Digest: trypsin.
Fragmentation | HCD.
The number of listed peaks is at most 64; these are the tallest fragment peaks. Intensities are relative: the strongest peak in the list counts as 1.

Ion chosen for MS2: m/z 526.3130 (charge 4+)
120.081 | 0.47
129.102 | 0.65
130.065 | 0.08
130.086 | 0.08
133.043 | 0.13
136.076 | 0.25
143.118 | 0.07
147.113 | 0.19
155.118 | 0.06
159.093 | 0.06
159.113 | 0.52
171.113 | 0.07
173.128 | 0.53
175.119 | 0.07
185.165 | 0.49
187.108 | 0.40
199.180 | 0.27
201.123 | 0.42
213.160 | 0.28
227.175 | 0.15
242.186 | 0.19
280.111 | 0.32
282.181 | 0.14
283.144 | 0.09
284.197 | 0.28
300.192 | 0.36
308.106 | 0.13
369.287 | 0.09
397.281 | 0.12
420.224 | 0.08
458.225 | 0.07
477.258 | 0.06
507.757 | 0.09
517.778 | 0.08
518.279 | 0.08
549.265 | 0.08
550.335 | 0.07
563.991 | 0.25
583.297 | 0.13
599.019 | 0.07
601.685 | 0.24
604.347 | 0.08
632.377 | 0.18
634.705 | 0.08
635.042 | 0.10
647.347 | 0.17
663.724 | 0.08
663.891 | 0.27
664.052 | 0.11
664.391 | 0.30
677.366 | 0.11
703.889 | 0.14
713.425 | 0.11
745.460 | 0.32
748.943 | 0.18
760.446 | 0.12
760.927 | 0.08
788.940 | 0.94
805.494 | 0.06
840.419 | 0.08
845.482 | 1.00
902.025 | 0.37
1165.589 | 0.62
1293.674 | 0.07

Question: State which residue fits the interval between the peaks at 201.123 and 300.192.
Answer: The gap amounts to 99.069; the matching residue is valine (V) at residue mass 99.068.

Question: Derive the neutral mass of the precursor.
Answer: The calculation (m/z − 1.00728) × 4 returns 2101.223 Da.

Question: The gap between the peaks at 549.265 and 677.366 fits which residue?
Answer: The difference is 128.101, which corresponds to lysine (K), residue mass 128.095.

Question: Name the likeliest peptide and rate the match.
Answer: LSVILGLLKPDLYKESWK
ID confidence: 99%
Alternative assignments: none found

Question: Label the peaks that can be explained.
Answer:
845.482,y14(2+)
788.940,y13(2+)
129.102,y1-H2O
1165.589,y9
173.128,a2
159.113,SV-CO internal
185.165,VI-CO internal
201.123,b2
187.108,SV internal
902.025,y15(2+)
300.192,b3
284.197,ILG internal
213.160,VI internal
199.180,IL-CO internal
136.076,imm(Y)
563.991,y14(3+)
601.685,y15(3+)
147.113,y1
242.186,LK internal
647.347,y10(2+)
227.175,IL internal
282.181,b3-H2O
703.889,y11(2+)
583.297,y9(2+)
397.281,ILGL internal
677.366,y5
635.042,y16(3+) iso1
130.086,y1-NH3
663.724,y17(3+)
840.419,y6
549.265,y4
420.224,y3
634.705,y16(3+)
1293.674,y10
143.118,LG-CO internal
171.113,LG internal
159.093,imm(W)
477.258,y7(2+)